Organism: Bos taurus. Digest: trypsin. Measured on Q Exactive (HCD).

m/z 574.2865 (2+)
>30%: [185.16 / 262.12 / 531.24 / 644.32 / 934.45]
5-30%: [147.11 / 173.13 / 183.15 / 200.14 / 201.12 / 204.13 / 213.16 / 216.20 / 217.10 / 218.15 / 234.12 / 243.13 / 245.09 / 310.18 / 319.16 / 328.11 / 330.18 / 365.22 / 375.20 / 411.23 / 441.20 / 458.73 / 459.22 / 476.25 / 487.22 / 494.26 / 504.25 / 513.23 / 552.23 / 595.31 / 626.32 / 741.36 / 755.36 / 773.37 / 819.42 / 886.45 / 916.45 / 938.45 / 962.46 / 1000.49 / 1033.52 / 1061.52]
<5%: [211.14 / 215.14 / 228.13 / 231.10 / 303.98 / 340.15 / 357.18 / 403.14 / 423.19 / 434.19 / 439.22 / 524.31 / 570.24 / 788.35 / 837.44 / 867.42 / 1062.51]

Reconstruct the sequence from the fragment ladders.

Precursor m/z 574.2865, charge 2+, neutral mass 1146.558 Da.

Start at 19.018 (water plus a proton) and follow the y series from the C-terminus:
y1 147.11: +128.09 = K
y2 204.13: +57.02 = G
y3 319.16: +115.03 = D
y4 434.19: +115.03 = D
y5 531.24: +97.05 = P
y6 644.32: +113.08 = L/I
y7 773.37: +129.05 = E
y8 886.45: +113.08 = L/I
y9 1000.49: +114.04 = N
Difference between MH+ and the last y ion: 147.08 = F

b ladder from the N-terminus, baseline proton = 1.007:
b2 262.12: +261.11 = perhaps F + N (order unknown)
b3 375.20: +113.08 = L/I
b4 504.25: +129.05 = E

Matched peptide: FNLEIPDDGK. Calculated mass: 1146.556 Da. Telling L from I takes more than these masses.

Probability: 0.99
Fragment annotation:
147.11: y1
183.15: int(IP-CO)
200.14: int(NL-CO)
204.13: y2
211.14: int(IP)
215.14: int(LE-CO)
228.13: int(NL)
234.12: a2
243.13: int(LE)
245.09: b2-NH3
262.12: b2
319.16: y3
328.11: int(PDD)
357.18: int(NLE)
375.20: b3
434.19: y4
441.20: int(IPDD)
476.25: a4
487.22: b4-NH3
504.25: b4
513.23: y5-H2O
531.24: y5
626.32: y6-H2O
644.32: y6
755.36: y7-H2O
773.37: y7
886.45: y8
1000.49: y9